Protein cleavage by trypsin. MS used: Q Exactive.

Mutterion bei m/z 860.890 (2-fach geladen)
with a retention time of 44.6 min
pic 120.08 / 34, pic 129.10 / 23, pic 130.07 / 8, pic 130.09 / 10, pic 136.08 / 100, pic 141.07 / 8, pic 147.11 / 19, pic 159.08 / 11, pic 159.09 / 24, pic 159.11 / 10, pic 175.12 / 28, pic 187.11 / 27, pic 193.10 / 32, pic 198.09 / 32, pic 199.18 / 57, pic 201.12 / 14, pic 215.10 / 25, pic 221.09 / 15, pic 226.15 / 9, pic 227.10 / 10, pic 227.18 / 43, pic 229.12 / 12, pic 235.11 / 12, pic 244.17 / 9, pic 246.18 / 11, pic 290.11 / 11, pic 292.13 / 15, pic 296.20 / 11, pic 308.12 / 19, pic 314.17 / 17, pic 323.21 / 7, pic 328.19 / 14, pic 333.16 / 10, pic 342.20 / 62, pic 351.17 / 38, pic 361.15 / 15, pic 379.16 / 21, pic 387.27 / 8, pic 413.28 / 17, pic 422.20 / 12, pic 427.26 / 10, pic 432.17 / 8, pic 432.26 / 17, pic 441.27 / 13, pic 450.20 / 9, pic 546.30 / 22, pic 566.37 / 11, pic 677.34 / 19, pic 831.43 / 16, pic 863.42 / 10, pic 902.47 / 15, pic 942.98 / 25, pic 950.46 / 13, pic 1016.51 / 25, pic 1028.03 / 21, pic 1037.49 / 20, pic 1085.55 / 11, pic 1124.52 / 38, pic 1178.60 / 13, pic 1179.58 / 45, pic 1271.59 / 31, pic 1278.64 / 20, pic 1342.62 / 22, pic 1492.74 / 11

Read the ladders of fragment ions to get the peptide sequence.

The neutral mass calculated from the precursor m/z 860.890 and charge 2+ is 1719.765 Da.

From a start of water plus a proton (19.018), the y ions read from the C-terminal end:
y1 147.11: +128.09 = K
y2 246.18: +99.07 = V
y3 432.26: +186.08 = W
y4 546.30: +114.04 = N
y5 677.34: +131.04 = M
y6 863.42: +186.08 = W
y7 950.46: +87.04 = S
y8 1037.49: +87.03 = S
y9 1124.52: +87.03 = S
y10 1271.59: +147.07 = F
y11 1342.62: +71.03 = A
From the last y ion to the whole peptide (MH+): 378.15 = an unresolved gap

b series, reading in from the N-terminus, initial value a proton (1.007):
b2 159.08: +158.07 = a gap that could be A + S, or G + T
b4 379.16: +220.08 = a gap that could be G + Y
b5 450.20: +71.04 = A

Sequence with mass gaps: [158.07 Da][220.08 Da]AFSSSWMNWVK.

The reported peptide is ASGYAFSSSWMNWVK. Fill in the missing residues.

158.07 Da is AS, whose residues add up to 158.069.
220.08 Da is GY, whose residues add up to 220.085.
The whole peptide comes to 1719.772 Da, against 1719.765 measured.

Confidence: very high
Interpreted peaks: Imm-F at 120.08; y1-H2O at 129.10; y1-NH3 at 130.09; Imm-Y at 136.08; b2-H2O at 141.07; y1 at 147.11; b2 at 159.08; Imm-W at 159.09; b3-H2O at 198.09; y2 at 246.18; internal-SGY-H2O at 290.11; internal-GYA at 292.13; internal-SGY at 308.12; a4 at 351.17; b4-H2O at 361.15; b4 at 379.16; a5 at 422.20; internal-WMN at 432.17; y3 at 432.26; b5 at 450.20; y4 at 546.30; y5 at 677.34; y6 at 863.42; y7 at 950.46; y8 at 1037.49; y9 at 1124.52; y10 at 1271.59; y11 at 1342.62